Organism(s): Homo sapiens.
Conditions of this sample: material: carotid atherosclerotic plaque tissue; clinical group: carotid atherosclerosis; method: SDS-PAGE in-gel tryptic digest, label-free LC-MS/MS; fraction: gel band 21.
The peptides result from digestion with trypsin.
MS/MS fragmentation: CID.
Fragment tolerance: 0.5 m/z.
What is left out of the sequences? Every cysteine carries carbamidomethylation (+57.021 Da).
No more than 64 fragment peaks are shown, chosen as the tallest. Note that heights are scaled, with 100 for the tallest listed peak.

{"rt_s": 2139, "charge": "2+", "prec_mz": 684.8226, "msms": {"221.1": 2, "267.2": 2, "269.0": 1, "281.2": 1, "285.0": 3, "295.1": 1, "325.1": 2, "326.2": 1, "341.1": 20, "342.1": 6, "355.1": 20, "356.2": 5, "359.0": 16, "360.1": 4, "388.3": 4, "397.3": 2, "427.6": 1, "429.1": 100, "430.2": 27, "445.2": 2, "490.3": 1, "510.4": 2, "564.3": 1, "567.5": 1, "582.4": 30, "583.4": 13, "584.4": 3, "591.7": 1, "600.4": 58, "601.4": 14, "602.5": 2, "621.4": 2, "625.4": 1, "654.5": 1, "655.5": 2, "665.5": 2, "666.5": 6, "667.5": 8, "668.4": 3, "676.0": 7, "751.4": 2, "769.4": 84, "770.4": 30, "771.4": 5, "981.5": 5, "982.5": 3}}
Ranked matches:
1) SVWHGSDPN[Deamidated]GRR (98%)
Mods: deamidation on N9
Elemental formula: C57H85N21O19
Theoretical neutral mass: 1367.6331 Da
Error: -1.8 ppm
Cleavages seen: 2 of 11
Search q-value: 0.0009
Order not fixed by the main ion series: S1-D7, P8-N9, G10-R12
Peak annotations: 355.1 is b3-H2O, 356.2 is b3-H2O isotope, 388.3 is y3, 582.4 is y5-H2O, 583.4 is y5-H2O isotope, 600.4 is y5, 601.4 is y5 isotope, 676.0 is precursor-H2O++, 751.4 is b7-H2O, 769.4 is b7, 770.4 is b7 isotope, 981.5 is b9, 982.5 is b9 isotope